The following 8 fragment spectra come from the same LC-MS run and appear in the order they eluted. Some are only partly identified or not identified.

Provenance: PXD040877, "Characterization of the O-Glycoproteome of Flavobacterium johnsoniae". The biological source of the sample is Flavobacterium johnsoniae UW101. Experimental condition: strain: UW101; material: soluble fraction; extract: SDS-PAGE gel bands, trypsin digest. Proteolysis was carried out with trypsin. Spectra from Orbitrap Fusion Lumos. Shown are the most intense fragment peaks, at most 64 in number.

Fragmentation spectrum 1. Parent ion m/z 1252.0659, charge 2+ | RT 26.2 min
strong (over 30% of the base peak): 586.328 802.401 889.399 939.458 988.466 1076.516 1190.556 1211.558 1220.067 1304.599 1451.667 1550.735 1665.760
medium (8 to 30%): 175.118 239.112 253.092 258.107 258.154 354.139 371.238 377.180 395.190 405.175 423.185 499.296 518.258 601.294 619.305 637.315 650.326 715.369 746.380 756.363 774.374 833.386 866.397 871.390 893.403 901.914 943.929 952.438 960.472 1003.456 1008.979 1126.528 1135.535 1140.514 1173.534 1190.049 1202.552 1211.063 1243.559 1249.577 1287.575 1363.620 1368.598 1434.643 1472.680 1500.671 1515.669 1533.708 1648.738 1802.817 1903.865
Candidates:
  TSSFLTHDVFNNHHSESQLM(+15.99)R	99%
Marked peaks: 175.118 -> y1+, 258.107 -> b3-H2O+, 258.154 -> y2-CH4SO+, 354.139 -> int THD, 371.238 -> y3-CH4SO+, 395.190 -> a4+, 405.175 -> b4-H2O+, 423.185 -> b4+, 499.296 -> y4-CH4SO+, 518.258 -> b5-H2O+, 586.328 -> y5-CH4SO+, 619.305 -> b6-H2O+, 637.315 -> b6+, 650.326 -> y5+, 715.369 -> y6-CH4SO+, 746.380 -> a7+, 756.363 -> b7-H2O+, 774.374 -> b7+, 802.401 -> y7-CH4SO+, 866.397 -> y7+, 871.390 -> b8-H2O+, 889.399 -> b8+, 939.458 -> y8-CH4SO+, 960.472 -> a9+, 988.466 -> b9+, 1003.456 -> y8+, 1076.516 -> y9-CH4SO+, 1135.535 -> b10+, 1140.514 -> y9+, 1190.556 -> y10-CH4SO+, 1220.067 -> prec-CH4SO++, 1243.559 -> prec-NH3++, 1249.577 -> b11+, 1304.599 -> y11-CH4SO+, 1363.620 -> b12+, 1368.598 -> y11+, 1451.667 -> y12-CH4SO+, 1472.680 -> a13+, 1500.671 -> b13+, 1515.669 -> y12+, 1550.735 -> y13-CH4SO+, 1665.760 -> y14-CH4SO+, 1802.817 -> y15-CH4SO+, 1903.865 -> y16-CH4SO+

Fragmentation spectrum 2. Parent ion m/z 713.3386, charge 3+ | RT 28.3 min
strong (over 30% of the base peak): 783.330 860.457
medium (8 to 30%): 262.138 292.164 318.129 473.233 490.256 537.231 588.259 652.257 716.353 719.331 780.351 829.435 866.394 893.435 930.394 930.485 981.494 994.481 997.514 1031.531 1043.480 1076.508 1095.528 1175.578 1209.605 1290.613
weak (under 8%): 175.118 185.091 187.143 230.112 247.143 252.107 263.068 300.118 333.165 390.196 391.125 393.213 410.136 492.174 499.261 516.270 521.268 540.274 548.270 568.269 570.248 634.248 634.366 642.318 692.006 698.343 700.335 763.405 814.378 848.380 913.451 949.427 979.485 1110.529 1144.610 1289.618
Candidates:
  KYTQM(+15.99)DFLTTIKDM(+15.99)QDK	99%
Marked peaks: 262.138 -> y2+, 292.164 -> b2+, 390.196 -> y3+, 391.125 -> int QM(+15.99)D, 393.213 -> b3+, 410.136 -> int M(+15.99)DF, 473.233 -> y4-CH4SO+, 492.174 -> int TQM(+15.99)D, 516.270 -> y9-CH4SO++, 521.268 -> b4+, 537.231 -> y4+, 548.270 -> y9++, 588.259 -> y5-CH4SO+, 634.248 -> y5-H2O+, 652.257 -> y5+, 692.006 -> prec-CH4SO+++, 716.353 -> y6-CH4SO+, 719.331 -> b6-CH4SO+, 780.351 -> y6+, 783.330 -> b6+, 829.435 -> y7-CH4SO+, 866.394 -> b14-NH3++, 893.435 -> y7+, 930.394 -> b7+, 930.485 -> y8-CH4SO+, 979.485 -> b8-CH4SO+, 994.481 -> y8+, 1031.531 -> y9-CH4SO+, 1043.480 -> b8+, 1095.528 -> y9+, 1144.610 -> y10-CH4SO+

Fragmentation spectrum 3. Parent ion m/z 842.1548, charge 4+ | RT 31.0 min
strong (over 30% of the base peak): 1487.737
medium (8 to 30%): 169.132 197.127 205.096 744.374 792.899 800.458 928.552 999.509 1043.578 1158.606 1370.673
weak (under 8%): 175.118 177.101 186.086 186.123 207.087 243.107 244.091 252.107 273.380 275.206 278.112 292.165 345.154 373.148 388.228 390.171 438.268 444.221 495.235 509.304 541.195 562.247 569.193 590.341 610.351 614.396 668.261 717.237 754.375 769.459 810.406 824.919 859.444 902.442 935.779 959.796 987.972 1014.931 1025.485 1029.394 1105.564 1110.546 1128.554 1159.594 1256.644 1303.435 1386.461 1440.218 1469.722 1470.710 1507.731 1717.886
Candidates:
  FGANVSDNDHVMTFLPLHNKEPYETAYKK	99%
Marked peaks: 177.101 -> a2+, 205.096 -> b2+, 243.107 -> int GAN, 275.206 -> y2+, 373.148 -> b4-NH3+, 390.171 -> b4+, 438.268 -> y3+, 509.304 -> y4+, 562.247 -> int PYETA, 590.341 -> int PLHNK, 610.351 -> y5+, 754.375 -> y12++, 859.444 -> y14++, 959.796 -> y24+++, 999.509 -> y8+, 1105.564 -> y18++, 1110.546 -> y9-H2O+, 1128.554 -> y9+, 1256.644 -> y10+, 1370.673 -> y11+, 1507.731 -> y12+, 1717.886 -> y14+

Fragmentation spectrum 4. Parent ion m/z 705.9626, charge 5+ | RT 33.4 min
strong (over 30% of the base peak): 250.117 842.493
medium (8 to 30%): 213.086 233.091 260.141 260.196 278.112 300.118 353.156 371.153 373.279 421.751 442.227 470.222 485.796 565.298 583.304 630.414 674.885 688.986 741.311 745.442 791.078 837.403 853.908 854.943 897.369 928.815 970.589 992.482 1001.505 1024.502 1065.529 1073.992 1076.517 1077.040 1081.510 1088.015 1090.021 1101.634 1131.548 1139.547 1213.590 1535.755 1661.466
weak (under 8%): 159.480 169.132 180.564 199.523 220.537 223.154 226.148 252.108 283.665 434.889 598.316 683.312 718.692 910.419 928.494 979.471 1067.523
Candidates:
  NYTNHIEELKNERPDEPVVFMKPDSAVLLK	90%
Marked peaks: 213.086 -> int PD, 250.117 -> a2+, 252.108 -> int NH, 260.141 -> int MK, 260.196 -> y2+, 278.112 -> b2+, 300.118 -> int PDS, 353.156 -> int TNH, 371.153 -> int PDSA, 373.279 -> y3+, 421.751 -> y8++, 470.222 -> int PDSAV, 485.796 -> y9++, 583.304 -> int PDSAVL, 630.414 -> y6+, 745.442 -> y7+, 842.493 -> y8+, 928.494 -> y24+++, 970.589 -> y9+, 1081.510 -> b18-NH3++, 1090.021 -> b18++, 1101.634 -> y10+, 1139.547 -> b19++

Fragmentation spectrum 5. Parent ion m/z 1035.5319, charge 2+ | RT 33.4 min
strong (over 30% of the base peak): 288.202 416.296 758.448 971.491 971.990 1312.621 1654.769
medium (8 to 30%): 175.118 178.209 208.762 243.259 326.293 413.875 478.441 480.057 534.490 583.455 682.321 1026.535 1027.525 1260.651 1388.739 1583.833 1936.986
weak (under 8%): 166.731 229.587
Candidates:
  (-17.03)-QVSGGGGRPSFAIDNLDIRK	60%
  other	40%
Marked peaks: 416.296 -> y3+, 682.321 -> b8+, 758.448 -> y6+, 1026.535 -> prec-H2O++, 1312.621 -> b14+, 1388.739 -> y12+, 1654.769 -> b17+

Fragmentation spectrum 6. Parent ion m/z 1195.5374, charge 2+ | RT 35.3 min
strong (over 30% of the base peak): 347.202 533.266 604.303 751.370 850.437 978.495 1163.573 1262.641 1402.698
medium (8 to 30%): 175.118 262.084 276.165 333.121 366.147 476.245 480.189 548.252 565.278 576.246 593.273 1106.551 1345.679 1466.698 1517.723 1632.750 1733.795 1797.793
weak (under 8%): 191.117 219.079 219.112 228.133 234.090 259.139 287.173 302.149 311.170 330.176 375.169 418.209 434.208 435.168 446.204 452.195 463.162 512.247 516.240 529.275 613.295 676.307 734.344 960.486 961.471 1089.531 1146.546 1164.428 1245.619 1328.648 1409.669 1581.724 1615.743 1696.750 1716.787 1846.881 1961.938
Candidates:
  FAM(+15.99)NLTDDGM(+15.99)VGQQVFAGEATR	99%
Marked peaks: 175.118 -> y1+, 191.117 -> a2+, 219.079 -> int AM(+15.99), 219.112 -> b2+, 228.133 -> int NL, 234.090 -> int M(+15.99)N-CO, 259.139 -> y2-NH3+, 262.084 -> int M(+15.99)N, 276.165 -> y2+, 302.149 -> b3-CH4SO+, 330.176 -> y3-NH3+, 333.121 -> int AM(+15.99)N, 347.202 -> y3+, 366.147 -> b3+, 375.169 -> int M(+15.99)NL, 446.204 -> int AM(+15.99)NL, 452.195 -> a4+, 463.162 -> b4-NH3+, 476.245 -> y4+, 480.189 -> b4+, 516.240 -> y5-NH3+, 529.275 -> b5-CH4SO+, 533.266 -> y5+, 565.278 -> a5+, 576.246 -> b5-NH3+, 593.273 -> b5+, 604.303 -> y6+, 676.307 -> b6-H2O+, 734.344 -> y7-NH3+, 751.370 -> y7+, 850.437 -> y8+, 960.486 -> y9-H2O+, 961.471 -> y9-NH3+, 978.495 -> y9+, 1089.531 -> y10-NH3+, 1106.551 -> y10+, 1146.546 -> y11-NH3+, 1163.573 -> y11+, 1245.619 -> y12-NH3+, 1262.641 -> y12+, 1345.679 -> y13-CH4SO+, 1402.698 -> y14-CH4SO+, 1409.669 -> y13+, 1466.698 -> y14+, 1517.723 -> y15-CH4SO+, 1581.724 -> y15+, 1632.750 -> y16-CH4SO+, 1696.750 -> y16+, 1733.795 -> y17-CH4SO+, 1797.793 -> y17+, 1846.881 -> y18-CH4SO+

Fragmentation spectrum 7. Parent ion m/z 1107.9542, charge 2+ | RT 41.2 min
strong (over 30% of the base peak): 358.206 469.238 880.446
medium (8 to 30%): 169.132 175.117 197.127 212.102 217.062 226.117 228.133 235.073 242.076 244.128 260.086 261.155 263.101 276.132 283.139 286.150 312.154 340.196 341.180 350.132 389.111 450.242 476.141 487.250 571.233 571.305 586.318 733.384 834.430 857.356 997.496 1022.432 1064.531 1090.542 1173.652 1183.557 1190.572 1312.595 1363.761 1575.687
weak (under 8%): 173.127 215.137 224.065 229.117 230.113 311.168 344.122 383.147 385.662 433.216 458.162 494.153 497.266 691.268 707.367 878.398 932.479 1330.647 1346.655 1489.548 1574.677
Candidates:
  DGSM(+15.99)SFDFEGEYTFVEPNK	99%
Marked peaks: 242.076 -> b3-H2O+, 244.128 -> y2-NH3+, 260.086 -> b3+, 261.155 -> y2+, 340.196 -> y3-H2O+, 341.180 -> y3-NH3+, 350.132 -> int SFD, 358.206 -> y3+, 389.111 -> b4-H2O+, 469.238 -> y4-H2O+, 476.141 -> b5-H2O+, 487.250 -> y4+, 494.153 -> b5+, 586.318 -> y5+, 733.384 -> y6+, 834.430 -> y7+, 997.496 -> y8+, 1183.557 -> y10+, 1312.595 -> y11+

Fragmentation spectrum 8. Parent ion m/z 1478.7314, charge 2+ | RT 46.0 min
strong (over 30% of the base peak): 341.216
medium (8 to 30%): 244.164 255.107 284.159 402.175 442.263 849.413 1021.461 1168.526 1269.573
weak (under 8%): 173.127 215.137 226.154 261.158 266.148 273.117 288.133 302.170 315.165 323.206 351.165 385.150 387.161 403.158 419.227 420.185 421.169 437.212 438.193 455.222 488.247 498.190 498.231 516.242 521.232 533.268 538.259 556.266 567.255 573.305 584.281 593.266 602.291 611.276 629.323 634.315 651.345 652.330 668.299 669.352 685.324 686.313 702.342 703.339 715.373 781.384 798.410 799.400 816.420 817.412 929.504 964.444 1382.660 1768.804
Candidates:
  ITSINGTFILQGSNQITFGDFEMTPPK	99%
Marked peaks: 215.137 -> b2+, 226.154 -> y2-H2O+, 244.164 -> y2+, 255.107 -> int NGT-H2O, 261.158 -> int FI, 273.117 -> int NGT, 284.159 -> b3-H2O+, 302.170 -> b3+, 315.165 -> int SIN, 323.206 -> y3-H2O+, 341.216 -> y3+, 387.161 -> int QGSN, 419.227 -> int GTFI, 420.185 -> int NGTF, 421.169 -> int TFGD, 442.263 -> y4+, 573.305 -> y5+, 669.352 -> b7-H2O+, 685.324 -> y6-NH3+, 702.342 -> y6+, 816.420 -> b8-H2O+, 817.412 -> b8-NH3+, 849.413 -> y7+, 929.504 -> b9-H2O+, 964.444 -> y8+, 1021.461 -> y9+, 1168.526 -> y10+, 1269.573 -> y11+, 1382.660 -> y12+, 1768.804 -> y16+